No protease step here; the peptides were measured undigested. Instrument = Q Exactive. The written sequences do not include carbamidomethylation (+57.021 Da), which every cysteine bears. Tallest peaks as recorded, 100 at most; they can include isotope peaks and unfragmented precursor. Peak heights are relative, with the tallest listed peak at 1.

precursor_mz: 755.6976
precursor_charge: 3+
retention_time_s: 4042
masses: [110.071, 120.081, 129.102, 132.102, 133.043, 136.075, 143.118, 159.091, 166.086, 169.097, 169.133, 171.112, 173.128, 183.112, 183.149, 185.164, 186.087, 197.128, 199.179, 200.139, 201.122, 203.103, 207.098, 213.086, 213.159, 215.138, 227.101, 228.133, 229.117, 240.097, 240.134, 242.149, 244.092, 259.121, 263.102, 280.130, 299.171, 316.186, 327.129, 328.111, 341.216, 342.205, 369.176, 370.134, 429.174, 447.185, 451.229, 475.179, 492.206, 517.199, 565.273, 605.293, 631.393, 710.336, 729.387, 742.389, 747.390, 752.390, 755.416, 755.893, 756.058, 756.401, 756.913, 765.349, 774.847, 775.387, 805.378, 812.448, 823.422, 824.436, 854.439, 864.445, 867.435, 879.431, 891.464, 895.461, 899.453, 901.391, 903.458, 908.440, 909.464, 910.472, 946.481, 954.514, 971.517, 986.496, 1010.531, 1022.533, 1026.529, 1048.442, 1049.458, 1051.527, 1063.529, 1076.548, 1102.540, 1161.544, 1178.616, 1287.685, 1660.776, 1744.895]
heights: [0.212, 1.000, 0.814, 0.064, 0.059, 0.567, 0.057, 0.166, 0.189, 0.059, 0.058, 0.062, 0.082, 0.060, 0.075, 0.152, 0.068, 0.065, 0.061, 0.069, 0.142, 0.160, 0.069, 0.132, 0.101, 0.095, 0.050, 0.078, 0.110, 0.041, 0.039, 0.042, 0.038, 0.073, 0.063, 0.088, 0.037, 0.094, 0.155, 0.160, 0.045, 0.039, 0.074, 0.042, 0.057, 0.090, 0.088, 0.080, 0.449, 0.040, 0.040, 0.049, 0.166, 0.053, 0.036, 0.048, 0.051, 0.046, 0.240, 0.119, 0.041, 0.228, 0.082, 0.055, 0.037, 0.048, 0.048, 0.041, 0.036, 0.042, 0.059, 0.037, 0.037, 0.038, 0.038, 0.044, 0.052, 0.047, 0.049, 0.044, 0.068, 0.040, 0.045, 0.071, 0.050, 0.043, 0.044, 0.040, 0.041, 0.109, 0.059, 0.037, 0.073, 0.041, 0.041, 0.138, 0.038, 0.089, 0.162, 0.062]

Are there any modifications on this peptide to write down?
None.

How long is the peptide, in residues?
A total of 20 residues.

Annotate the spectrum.
120.081 Imm-F, 166.086 y(1), 201.122 a(2), 229.117 b(2), 263.102 y(2)-NH3, 280.130 y(2), 299.171 GQL internal, 327.129 PDN internal, 475.179 y(4)-NH3, 492.206 y(4), 605.293 y(5), 710.336 b(13)++, 765.349 b(14)-H2O++, 901.391 b(8), 903.458 y(8), 1048.442 b(9), 1161.544 b(10), 1660.776 b(15)

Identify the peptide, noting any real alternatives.
IDQGKDDEFLSNGQLLPDNF, very strong

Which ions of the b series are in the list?
b2, b8, b9, b10, b13 and b15.

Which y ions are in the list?
y1, y2, y4, y5 and y8.

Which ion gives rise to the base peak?
Peak at m/z 120.081, assigned Imm-F: the immonium ion of phenylalanine.